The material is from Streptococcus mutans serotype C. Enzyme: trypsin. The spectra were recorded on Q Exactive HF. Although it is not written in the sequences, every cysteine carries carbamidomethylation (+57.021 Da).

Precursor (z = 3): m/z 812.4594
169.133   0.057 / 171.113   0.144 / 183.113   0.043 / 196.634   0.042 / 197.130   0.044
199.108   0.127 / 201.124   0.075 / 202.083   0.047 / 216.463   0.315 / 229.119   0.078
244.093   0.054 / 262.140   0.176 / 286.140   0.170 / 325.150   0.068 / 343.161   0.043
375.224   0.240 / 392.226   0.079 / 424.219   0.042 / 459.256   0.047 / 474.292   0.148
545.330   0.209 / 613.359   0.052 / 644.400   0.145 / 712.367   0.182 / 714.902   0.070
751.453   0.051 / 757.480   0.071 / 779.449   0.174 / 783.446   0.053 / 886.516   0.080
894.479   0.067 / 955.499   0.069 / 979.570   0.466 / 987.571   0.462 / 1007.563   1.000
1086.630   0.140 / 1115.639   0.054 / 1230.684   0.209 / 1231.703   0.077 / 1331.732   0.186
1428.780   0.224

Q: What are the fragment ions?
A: [(262.140, "y2 +DK"), (375.224, "y3 +L"), (474.292, "y4 +V"), (545.330, "y5 +A"), (644.400, "y6 +V"), (757.480, "y7 +L"), (886.516, "y8 +E"), (987.571, "y9 +T"), (1086.630, "y10 +V"), (1230.684, "y12 +GS"), (1331.732, "y13 +T"), (1428.780, "y14 +P"), (714.902, "y14^2"), (229.119, "b2 +LD"), (286.140, "b3 +G"), (712.367, "b7"), (1007.563, "b10 +VPV"), (201.124, "a2"), (979.570, "a10"), (169.133, "internal VP-28"), (171.113, "internal VA"), (197.130, "internal VP"), (199.108, "internal PT"), (244.093, "internal DGA"), (343.161, "internal PTGS")]

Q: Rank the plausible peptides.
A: LDGAAQRVPVPTGSVTELVAVLDK 0.90

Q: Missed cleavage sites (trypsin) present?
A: 1 missed: after R7.

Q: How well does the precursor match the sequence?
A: Against the calculated m/z of 812.4550, the error is +5.4 ppm.

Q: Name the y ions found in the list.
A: y2, y3, y4, y5, y6, y7, y8, y9, y10, y12, y13 and y14.